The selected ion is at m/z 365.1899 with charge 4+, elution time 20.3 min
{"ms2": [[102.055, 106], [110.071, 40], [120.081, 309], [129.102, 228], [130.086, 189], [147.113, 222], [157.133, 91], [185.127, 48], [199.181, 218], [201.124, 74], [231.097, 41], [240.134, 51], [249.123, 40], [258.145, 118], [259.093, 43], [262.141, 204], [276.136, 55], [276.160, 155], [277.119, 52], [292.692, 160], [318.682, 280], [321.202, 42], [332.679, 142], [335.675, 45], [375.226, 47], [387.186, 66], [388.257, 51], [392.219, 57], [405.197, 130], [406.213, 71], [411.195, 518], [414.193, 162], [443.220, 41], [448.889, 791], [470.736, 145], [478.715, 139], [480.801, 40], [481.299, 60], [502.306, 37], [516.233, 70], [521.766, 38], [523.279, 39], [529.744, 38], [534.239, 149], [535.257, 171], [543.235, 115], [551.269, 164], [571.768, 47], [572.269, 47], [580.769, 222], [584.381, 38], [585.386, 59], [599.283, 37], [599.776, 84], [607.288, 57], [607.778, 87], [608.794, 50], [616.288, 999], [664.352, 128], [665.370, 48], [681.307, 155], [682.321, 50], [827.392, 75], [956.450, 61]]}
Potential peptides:
* LLAERGHFEEEK (prob. 99%)
Modified residues: none
Elemental formula: C64H100N18O21
Error: -0.4 ppm
Share of listed intensity explained: 61%
Source protein: Nuclear mitotic apparatus protein 1 (NUMA1, Q14980)
Fragment annotation: y1 = 147.113; y3 = 405.197; y4 = 534.239; y5 = 681.307; y9^2 = 580.769; y10^2 = 616.288; y10^3 = 411.195; y11^3 = 448.889; y1-H2O = 129.102; y1-NH3 = 130.086; y2-H2O = 258.145; y3-H2O = 387.186; y4-H2O = 516.233; y9-H2O^2 = 571.768; y10-H2O^2 = 607.288; y10-NH3^2 = 607.778; a2 = 199.181; internal LA-CO = 157.133; internal LA = 185.127; internal EE-CO = 231.097; internal FE-CO = 249.123; internal EE = 259.093; internal FE = 277.119; immonium E = 102.055; immonium H = 110.071; immonium F = 120.081; y9-H2O^2 isotope = 572.269

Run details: The sample analysed here came from Homo sapiens. The protein sample was treated with trypsin for digestion. Fragmentation | HCD.